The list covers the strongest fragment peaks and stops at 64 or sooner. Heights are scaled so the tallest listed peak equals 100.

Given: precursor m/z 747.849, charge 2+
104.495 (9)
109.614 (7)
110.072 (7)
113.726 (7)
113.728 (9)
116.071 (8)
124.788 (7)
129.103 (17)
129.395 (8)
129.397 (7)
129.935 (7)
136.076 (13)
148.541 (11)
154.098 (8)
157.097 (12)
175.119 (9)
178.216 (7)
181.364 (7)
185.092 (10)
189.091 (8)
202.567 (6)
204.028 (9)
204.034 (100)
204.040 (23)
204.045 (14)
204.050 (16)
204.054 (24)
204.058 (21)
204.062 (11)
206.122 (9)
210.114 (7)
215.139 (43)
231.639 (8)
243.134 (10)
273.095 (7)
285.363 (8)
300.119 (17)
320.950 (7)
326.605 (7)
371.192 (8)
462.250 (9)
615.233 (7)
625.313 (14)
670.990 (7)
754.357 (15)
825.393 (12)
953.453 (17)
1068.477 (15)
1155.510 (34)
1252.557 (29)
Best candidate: ELPSDQAEYCIAR - 0.99
Modifications: none | Elemental formula: C63H99N17O23S | Intensity explained: 34% | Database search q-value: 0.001 | Measured neutral mass: 1493.683 Da
Annotation: a2 at 215.139, y10 at 1155.510, y11 at 1252.557, y8 at 953.453, internal-PSD at 300.119, y6 at 754.357, y9 at 1068.477, y5 at 625.313, imm(Y) at 136.076, y7 at 825.393, b2 at 243.134, y1 at 175.119, y4 at 462.250

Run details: Digestion was done with trypsin. Measured on Q Exactive.